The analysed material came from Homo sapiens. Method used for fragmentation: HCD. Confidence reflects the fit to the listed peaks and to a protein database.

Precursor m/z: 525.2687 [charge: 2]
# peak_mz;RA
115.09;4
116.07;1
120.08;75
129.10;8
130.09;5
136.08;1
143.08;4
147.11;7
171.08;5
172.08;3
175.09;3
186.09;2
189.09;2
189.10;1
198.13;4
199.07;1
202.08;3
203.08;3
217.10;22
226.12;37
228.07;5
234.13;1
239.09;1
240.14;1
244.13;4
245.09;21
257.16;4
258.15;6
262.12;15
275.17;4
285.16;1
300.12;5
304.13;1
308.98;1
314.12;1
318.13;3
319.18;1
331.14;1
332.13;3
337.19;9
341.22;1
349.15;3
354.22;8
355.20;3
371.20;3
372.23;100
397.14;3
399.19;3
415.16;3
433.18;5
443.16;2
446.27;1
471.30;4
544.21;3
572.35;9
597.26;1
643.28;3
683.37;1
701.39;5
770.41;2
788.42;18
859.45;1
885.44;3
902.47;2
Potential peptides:
1) FNSETVPQK: 0.99
Modified residues: none | Formula: C46H72N12O16 | Explained intensity: 77% | Species: Homo sapiens | Precursor neutral mass: 1048.523 Da | Residues whose order the peaks leave open: none
Labelled peaks: 147.11 (y1) | 275.17 (y2) | 372.23 (y3) | 471.30 (y4) | 572.35 (y5) | 701.39 (y6) | 788.42 (y7) | 902.47 (y8) | 262.12 (b2) | 349.15 (b3) | 129.10 (y1-H2O) | 130.09 (y1-NH3) | 257.16 (y2-H2O) | 258.15 (y2-NH3) | 354.22 (y3-H2O) | 355.20 (y3-NH3) | 683.37 (y6-H2O) | 770.41 (y7-H2O) | 885.44 (y8-NH3) | 245.09 (b2-NH3) | 331.14 (b3-H2O) | 332.13 (b3-NH3) | 234.13 (a2) | 198.13 (int(PQ-CO)) | 202.08 (int(NS)) | 226.12 (int(PQ)) | 300.12 (int(SET-H2O)) | 318.13 (int(SET)) | 120.08 (immonium F)